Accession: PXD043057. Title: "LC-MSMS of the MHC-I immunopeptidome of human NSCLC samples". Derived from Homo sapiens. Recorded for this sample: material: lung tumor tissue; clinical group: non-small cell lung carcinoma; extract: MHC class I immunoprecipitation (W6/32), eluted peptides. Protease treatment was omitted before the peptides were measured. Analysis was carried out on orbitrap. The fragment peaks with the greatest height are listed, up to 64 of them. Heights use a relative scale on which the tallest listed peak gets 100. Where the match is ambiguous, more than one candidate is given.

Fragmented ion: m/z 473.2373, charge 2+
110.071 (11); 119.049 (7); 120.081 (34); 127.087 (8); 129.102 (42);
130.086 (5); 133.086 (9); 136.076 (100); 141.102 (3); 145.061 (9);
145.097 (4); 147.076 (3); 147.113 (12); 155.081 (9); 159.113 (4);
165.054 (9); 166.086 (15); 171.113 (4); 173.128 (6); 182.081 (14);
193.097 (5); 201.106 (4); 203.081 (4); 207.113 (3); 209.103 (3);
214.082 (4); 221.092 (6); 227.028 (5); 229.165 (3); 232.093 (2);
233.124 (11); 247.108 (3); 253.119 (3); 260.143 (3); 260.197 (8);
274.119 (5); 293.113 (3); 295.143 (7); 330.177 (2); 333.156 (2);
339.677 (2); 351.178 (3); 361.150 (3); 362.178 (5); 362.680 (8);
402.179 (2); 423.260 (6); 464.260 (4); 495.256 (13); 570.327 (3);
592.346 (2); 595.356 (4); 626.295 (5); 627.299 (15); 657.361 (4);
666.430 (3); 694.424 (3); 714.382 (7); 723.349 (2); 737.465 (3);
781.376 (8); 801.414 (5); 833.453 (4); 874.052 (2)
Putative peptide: GSSGSFYLK
Probability correct: 99%
Modifications: none | Elemental formula: C43H64N10O14 | Calculated monoisotopic mass: 944.4603 Da | Precursor error: -0.3 ppm | Intensity explained: 47% | Bond coverage: 7 of 8 | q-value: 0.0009 | Protein match: Microtubule-associated tumor suppressor 1 (MTUS1, Q9ULD2) | Observed mass: 944.460 Da | Residues the ladder does not order: G1-S2
Annotated peaks:
147.113	y1
260.197	y2
423.260	y3
570.327	y4
657.361	y5
714.382	y6
801.414	y7
145.061	b2
232.093	b3
129.102	y1-H2O
130.086	y1-NH3
214.082	b3-H2O
120.081	imm(F)
136.076	imm(Y)